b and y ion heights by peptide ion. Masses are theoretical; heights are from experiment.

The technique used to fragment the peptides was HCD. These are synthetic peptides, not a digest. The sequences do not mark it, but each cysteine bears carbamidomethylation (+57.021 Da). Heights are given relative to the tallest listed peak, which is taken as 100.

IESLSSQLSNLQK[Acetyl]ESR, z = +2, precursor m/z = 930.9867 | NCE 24
175.119 : 6.00 <y1>
243.134 : 14.00 <b2>
262.151 : 18.99 <y2>
330.166 : 22.00 <b3>
391.194 : 24.00 <y3>
443.250 : 5.00 <b4>
530.282 : 8.00 <b5>
561.299 : 30.00 <y4>
617.314 : 3.00 <b6>
666.349 : 2.00 <y11²⁺>
689.358 : 35.01 <y5>
709.865 : 7.00 <y12²⁺>
745.373 : 15.00 <b7>
766.407 : 10.00 <y13²⁺>
802.442 : 18.01 <y6>
809.923 : 22.00 <y14²⁺>
858.457 : 20.00 <b8>
874.445 : 4.00 <y15²⁺>
916.485 : 31.01 <y7>
945.489 : 3.00 <b9>
1003.517 : 100.00 <y8>
1059.532 : 5.00 <b10>
1116.601 : 62.99 <y9>
1172.616 : 14.00 <b11>
1244.659 : 25.00 <y10>
1300.674 : 6.00 <b12>
1331.691 : 42.99 <y11>
1418.723 : 41.99 <y12>
1470.780 : 4.00 <b13>
1531.807 : 2.00 <y13>
1599.822 : 4.00 <b14>
1618.839 : 7.00 <y14>

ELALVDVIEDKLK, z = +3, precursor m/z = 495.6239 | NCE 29
147.113 : 5.00 <y1>
243.134 : 7.00 <b2>
260.197 : 3.00 <y2>
314.171 : 9.00 <b3>
373.226 : 7.00 <y6²⁺>
388.292 : 6.00 <y3>
422.761 : 13.00 <y7²⁺>
427.255 : 4.00 <b4>
480.274 : 35.01 <y8²⁺>
503.319 : 6.00 <y4>
529.808 : 100.00 <y9²⁺>
586.350 : 38.99 <y10²⁺>
621.869 : 56.01 <y11²⁺>
632.361 : 22.00 <y5>
641.350 : 3.00 <b6>
678.411 : 2.00 <y12²⁺>
740.419 : 1.00 <b7>
745.445 : 22.00 <y6>
844.514 : 8.00 <y7>
959.541 : 17.00 <y8>
1058.609 : 5.00 <y9>

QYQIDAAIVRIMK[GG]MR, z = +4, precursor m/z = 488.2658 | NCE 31
175.119 : 5.00 <y1>
292.129 : 6.00 <b2>
387.563 : 4.00 <y8³⁺>
420.188 : 17.00 <b3>
474.765 : 7.00 <y6²⁺>
524.299 : 70.02 <y7²⁺>
533.272 : 7.00 <b4>
548.297 : 3.00 <y3>
580.841 : 100.00 <y8²⁺>
616.360 : 70.02 <y9²⁺>
648.299 : 9.00 <b5>
651.878 : 43.99 <y10²⁺>
709.392 : 23.00 <y11²⁺>
719.336 : 7.00 <b6>
790.373 : 3.00 <b7>

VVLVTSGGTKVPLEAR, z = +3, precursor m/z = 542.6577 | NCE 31
175.119 : 6.00 <y1>
199.144 : 31.01 <b2>
246.156 : 5.00 <y2>
293.171 : 2.00 <y5²⁺>
312.228 : 8.00 <b3>
375.199 : 4.00 <y3>
488.283 : 1.00 <y4>
514.298 : 5.00 <y10²⁺>
557.814 : 17.00 <y11²⁺>
585.336 : 31.01 <y5>
608.338 : 56.98 <y12²⁺>
657.872 : 37.99 <y13²⁺>
684.404 : 10.00 <y6>
714.414 : 100.00 <y14²⁺>
763.949 : 10.00 <y15²⁺>
812.499 : 3.00 <y7>
913.547 : 2.00 <y8>
970.568 : 3.00 <y9>
1027.589 : 5.00 <y10>
1114.621 : 4.00 <y11>
1215.669 : 5.00 <y12>

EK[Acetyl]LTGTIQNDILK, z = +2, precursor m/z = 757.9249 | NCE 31
147.113 : 8.00 <y1>
260.197 : 12.00 <y2>
300.155 : 62.01 <b2>
373.281 : 6.00 <y3>
413.239 : 22.00 <b3>
488.308 : 7.00 <y4>
514.287 : 4.00 <b4>
551.809 : 1.00 <y10²⁺>
602.351 : 20.00 <y5>
608.351 : 3.00 <y11²⁺>
672.356 : 1.00 <b6>
730.409 : 24.00 <y6>
843.493 : 24.00 <y7>
944.541 : 18.99 <y8>
1001.563 : 70.02 <y9>
1102.610 : 100.00 <y10>
1215.694 : 64.01 <y11>

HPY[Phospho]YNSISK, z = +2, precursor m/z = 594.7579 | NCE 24
147.113 : 10.00 <y1>
234.145 : 24.00 <y2>
235.119 : 36.01 <b2>
526.228 : 100.00 <y8²⁺>
842.287 : 2.00 <b6>
954.397 : 28.00 <y7>
955.371 : 17.00 <b7>
1042.403 : 3.00 <b8>
1051.450 : 37.99 <y8>

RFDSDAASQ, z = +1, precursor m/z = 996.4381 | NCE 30
304.177 : 8.00 <b2>
419.204 : 66.99 <b3>
506.236 : 8.00 <b4>
621.263 : 100.00 <b5>
763.337 : 7.00 <b7>
850.369 : 17.00 <b8>

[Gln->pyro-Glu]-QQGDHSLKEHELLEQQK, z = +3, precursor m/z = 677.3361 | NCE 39
147.113 : 54.98 <y1>
240.098 : 97.02 <b2>
275.171 : 35.01 <y2>
297.119 : 17.00 <b3>
403.230 : 11.00 <y3>
412.146 : 5.00 <b4>
503.733 : 5.00 <b9²⁺>
512.775 : 11.00 <y8²⁺>
532.273 : 35.01 <y4>
549.205 : 89.99 <b5>
572.263 : 54.00 <b10²⁺>
636.237 : 96.00 <b6>
636.784 : 91.02 <b11²⁺>
645.357 : 37.01 <y5>
693.326 : 100.00 <b12²⁺>
741.402 : 18.01 <y12²⁺>
749.321 : 48.00 <b7>
749.868 : 37.01 <b13²⁺>
758.441 : 37.99 <y6>
814.389 : 28.00 <b14²⁺>
877.416 : 18.01 <b8>
878.418 : 16.00 <b15²⁺>
887.483 : 24.00 <y7>
1006.459 : 8.00 <b9>
1024.542 : 10.00 <y8>
1143.518 : 7.00 <b10>
1272.560 : 5.00 <b11>

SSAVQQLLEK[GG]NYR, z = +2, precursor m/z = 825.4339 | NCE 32
175.071 : 8.00 <b2>
175.119 : 30.00 <y1>
246.108 : 58.98 <b3>
338.182 : 11.00 <y2>
345.177 : 28.00 <b4>
452.225 : 29.00 <y3>
473.235 : 10.00 <b5>
694.363 : 43.99 <y4>
823.406 : 66.99 <y5>
936.490 : 100.00 <y6>
1049.574 : 93.02 <y7>
1177.632 : 91.99 <y8>
1305.691 : 68.02 <y9>

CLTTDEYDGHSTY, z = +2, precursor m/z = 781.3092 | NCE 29
182.081 : 5.00 <y1>
274.122 : 60.99 <b2>
375.170 : 40.99 <b3>
507.220 : 6.00 <y4>
564.241 : 6.00 <y5>
679.268 : 16.00 <y6>
842.332 : 22.00 <y7>
971.374 : 13.00 <y8>
1086.401 : 32.01 <y9>
1187.449 : 40.99 <y10>
1288.496 : 100.00 <y11>